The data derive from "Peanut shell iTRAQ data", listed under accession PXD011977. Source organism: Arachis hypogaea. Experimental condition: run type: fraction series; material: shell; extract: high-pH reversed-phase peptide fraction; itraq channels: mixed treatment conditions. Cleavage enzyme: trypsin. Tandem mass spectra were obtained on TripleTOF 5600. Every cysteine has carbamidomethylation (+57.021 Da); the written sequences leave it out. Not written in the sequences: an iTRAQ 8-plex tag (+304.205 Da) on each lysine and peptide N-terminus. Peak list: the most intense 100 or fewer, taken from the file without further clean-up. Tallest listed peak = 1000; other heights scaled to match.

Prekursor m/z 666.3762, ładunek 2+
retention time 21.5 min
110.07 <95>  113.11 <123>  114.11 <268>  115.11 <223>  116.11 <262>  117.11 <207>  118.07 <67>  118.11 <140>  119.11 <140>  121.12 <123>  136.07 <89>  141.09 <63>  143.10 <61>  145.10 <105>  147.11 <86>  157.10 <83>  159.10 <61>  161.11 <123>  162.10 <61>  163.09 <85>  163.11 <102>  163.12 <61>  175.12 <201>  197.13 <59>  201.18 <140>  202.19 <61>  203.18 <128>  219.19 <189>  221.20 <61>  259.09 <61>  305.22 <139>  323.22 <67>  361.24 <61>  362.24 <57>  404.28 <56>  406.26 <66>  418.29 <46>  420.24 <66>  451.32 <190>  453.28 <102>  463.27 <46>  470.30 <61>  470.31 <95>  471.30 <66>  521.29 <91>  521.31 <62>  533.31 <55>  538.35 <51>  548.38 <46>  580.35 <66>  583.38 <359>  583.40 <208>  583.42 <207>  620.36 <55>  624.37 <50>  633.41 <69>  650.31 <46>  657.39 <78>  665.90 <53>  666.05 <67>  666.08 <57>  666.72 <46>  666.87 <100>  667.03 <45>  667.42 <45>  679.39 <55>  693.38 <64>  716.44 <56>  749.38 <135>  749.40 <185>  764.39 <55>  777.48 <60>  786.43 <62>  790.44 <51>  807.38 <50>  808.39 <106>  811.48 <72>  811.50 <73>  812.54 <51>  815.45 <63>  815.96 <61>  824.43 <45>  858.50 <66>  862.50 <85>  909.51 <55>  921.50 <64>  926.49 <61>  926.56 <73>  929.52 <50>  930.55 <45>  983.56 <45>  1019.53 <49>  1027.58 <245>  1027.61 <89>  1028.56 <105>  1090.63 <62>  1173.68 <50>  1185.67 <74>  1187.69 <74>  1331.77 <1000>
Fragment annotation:
- 1331.77: precursor+
- 583.38: y5+
- 114.11: tag reporter
- 116.11: tag reporter
- 115.11: tag reporter
- 117.11: tag reporter
- 175.12: y1+
- 749.40: b4+
- 119.11: tag reporter
- 118.11: tag reporter
- 305.22: intact tag
- 113.11: tag reporter
- 453.28: y4-NH3+
- 470.31: y4+
- 521.29: b2+
- 862.50: b5+
- 657.39: precursor-H2O++
- 926.56: y8+
- 811.50: y7+
- 406.26: b1+
- 909.51: y8-NH3+
Rank 1: TDIDIPVVR 99%
PTMs: only the fixed ones; Theoretical neutral mass: 1330.7763 Da; Intensity explained: 39%; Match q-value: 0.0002; Species: Arachis hypogaea